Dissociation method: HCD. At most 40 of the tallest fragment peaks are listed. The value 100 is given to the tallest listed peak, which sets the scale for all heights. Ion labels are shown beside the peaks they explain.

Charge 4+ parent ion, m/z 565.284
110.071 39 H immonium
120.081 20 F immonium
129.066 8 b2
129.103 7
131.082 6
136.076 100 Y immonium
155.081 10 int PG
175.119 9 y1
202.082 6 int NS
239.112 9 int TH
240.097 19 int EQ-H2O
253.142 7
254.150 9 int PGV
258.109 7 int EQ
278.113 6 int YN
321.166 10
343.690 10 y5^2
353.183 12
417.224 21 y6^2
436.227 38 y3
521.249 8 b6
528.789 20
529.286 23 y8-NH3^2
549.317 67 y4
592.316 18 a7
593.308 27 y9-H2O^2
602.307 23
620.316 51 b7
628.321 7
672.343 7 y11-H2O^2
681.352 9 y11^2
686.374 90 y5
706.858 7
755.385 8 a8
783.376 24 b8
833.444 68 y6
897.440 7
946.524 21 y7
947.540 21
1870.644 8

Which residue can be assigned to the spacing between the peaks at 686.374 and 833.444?
A residue mass of 147.068, that of phenylalanine (F), matches the observed gap of 147.070.

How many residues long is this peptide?
The peptide is 20 residues long.

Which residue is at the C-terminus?
Arginine [R].

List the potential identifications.
GATHPGVYNSAEQLFHLNFR
Probability: 99%

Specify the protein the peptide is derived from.
Phagosome assembly factor 1 (PHAF1, Q9BSU1), residues 113 to 132.

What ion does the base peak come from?
m/z 136.076 is Y immonium: the immonium ion of tyrosine.

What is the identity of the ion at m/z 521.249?
The annotation at m/z 521.249 is b6, which stands for the first 6 residues (GATHPG), charge 1+.